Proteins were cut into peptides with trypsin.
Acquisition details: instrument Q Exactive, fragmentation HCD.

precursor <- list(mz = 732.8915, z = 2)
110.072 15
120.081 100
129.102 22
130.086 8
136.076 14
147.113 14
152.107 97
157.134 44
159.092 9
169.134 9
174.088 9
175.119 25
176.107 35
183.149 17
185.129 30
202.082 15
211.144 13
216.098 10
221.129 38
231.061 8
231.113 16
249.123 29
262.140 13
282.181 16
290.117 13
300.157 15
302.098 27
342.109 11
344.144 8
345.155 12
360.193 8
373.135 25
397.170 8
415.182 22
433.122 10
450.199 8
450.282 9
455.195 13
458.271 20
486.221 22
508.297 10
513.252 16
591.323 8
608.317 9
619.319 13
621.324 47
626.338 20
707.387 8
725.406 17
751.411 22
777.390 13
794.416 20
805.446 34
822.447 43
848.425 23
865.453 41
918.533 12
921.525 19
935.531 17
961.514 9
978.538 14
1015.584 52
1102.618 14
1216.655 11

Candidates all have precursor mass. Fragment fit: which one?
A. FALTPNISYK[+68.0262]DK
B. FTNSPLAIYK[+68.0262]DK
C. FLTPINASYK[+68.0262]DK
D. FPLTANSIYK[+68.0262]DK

It is B, FTNSPLAIYK[+68.0262]DK.

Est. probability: 99%
Annotation:
ion	m/z
Imm-F	120.08
y1-H2O	129.10
y1-NH3	130.09
Imm-Y	136.08
y1	147.11
a2	221.13
b2-H2O	231.11
b2	249.12
y2	262.14
int PLA	282.18
b3-H2O	345.16
b4	450.20
y8²⁺	508.30
y4	621.32
y6	805.45
y7	918.53
y8	1015.58
y9	1102.62
y10	1216.66